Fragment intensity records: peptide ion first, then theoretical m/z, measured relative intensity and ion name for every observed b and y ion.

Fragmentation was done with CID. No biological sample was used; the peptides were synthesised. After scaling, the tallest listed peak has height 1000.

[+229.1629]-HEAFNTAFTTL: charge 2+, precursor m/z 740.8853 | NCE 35
233.150:36 <y(2)>
334.197:71 <y(3)>
367.229:18 <b(1)>
414.714:36 <b(5)++>
465.238:125 <b(6)++>
481.266:89 <y(4)>
496.272:36 <b(2)>
500.756:482 <b(7)++>
552.303:36 <y(5)>
567.309:71 <b(3)>
574.290:1000 <b(8)++>
624.814:750 <b(9)++>
653.350:107 <y(6)>
675.338:268 <b(10)++>
714.377:125 <b(4)>
767.393:18 <y(7)>
828.420:107 <b(5)>
914.462:18 <y(8)>
929.468:125 <b(6)>
1000.505:536 <b(7)>
1147.573:482 <b(8)>
1248.621:71 <b(9)>

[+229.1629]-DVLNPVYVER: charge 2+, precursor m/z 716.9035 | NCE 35
304.162:40 <y(2)>
345.197:470 <b(1)>
403.230:30 <y(3)>
444.266:320 <b(2)>
557.350:350 <b(3)>
566.293:100 <y(4)>
665.362:30 <y(5)>
671.393:1000 <b(4)>
762.414:690 <y(6)>
768.445:60 <b(5)>
867.514:510 <b(6)>
876.457:430 <y(7)>
989.541:590 <y(8)>
1030.577:320 <b(7)>
1088.610:550 <y(9)>
1129.646:200 <b(8)>
1258.688:460 <b(9)>

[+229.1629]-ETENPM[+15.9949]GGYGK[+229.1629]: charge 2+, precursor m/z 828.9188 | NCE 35
589.303:750 <b(3)>
703.346:1000 <b(4)>
710.403:250 <y(5)>
954.492:500 <y(7)>
1004.456:250 <b(7)>
1068.535:500 <y(8)>

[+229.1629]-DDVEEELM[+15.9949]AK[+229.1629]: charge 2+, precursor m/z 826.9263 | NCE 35
345.197:330 <b(1)>
376.276:350 <y(1)>
447.313:260 <y(2)>
460.224:1000 <b(2)>
547.784:20 <y(7)++>
559.292:240 <b(3)>
594.348:100 <y(3)>
597.318:20 <y(8)++>
654.831:40 <y(9)++>
688.335:450 <b(4)>
707.432:220 <y(4)>
817.378:560 <b(5)>
836.475:90 <y(5)>
946.420:480 <b(6)>
965.518:200 <y(6)>
1059.504:350 <b(7)>
1094.560:180 <y(7)>
1193.629:320 <y(8)>
1206.540:140 <b(8)>
1277.577:120 <b(9)>
1308.655:130 <y(9)>

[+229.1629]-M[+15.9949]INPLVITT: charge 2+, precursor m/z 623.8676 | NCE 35
221.113:200 <y(2)>
334.197:240 <y(3)>
377.206:120 <b(1)>
490.290:160 <b(2)>
546.350:40 <y(5)>
604.333:80 <b(3)>
643.403:80 <y(6)>
814.469:120 <b(5)>
913.538:1000 <b(6)>
1026.622:720 <b(7)>

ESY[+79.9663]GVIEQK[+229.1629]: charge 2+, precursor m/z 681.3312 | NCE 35
376.276:270 <y(1)>
460.112:30 <b(3)>
504.334:420 <y(2)>
517.133:10 <b(4)>
573.294:130 <y(7)++>
616.201:100 <b(5)>
616.810:110 <y(8)++>
633.377:1000 <y(3)>
729.286:100 <b(6)>
746.461:600 <y(4)>
845.529:30 <y(5)>
858.328:60 <b(7)>
902.551:90 <y(6)>
986.387:50 <b(8)>

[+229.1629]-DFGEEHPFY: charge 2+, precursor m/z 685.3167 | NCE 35
329.150:80 <y(2)>
345.197:40 <b(1)>
426.202:350 <y(3)>
472.719:350 <b(6)++>
492.266:20 <b(2)>
521.246:100 <b(7)++>
549.287:40 <b(3)>
563.261:20 <y(4)>
594.780:420 <b(8)++>
678.330:80 <b(4)>
692.304:20 <y(5)>
807.372:350 <b(5)>
944.431:1000 <b(6)>
1025.436:20 <y(8)>

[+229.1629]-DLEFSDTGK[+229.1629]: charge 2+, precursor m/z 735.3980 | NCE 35
345.197:310 <b(1)>
376.276:80 <y(1)>
433.297:110 <y(2)>
458.281:130 <b(2)>
534.345:1000 <y(3)>
587.324:560 <b(3)>
649.372:110 <y(4)>
821.424:80 <b(5)>
883.472:410 <y(6)>
936.451:810 <b(6)>
1012.515:170 <y(7)>
1037.499:60 <b(7)>
1094.520:40 <b(8)>
1125.599:210 <y(8)>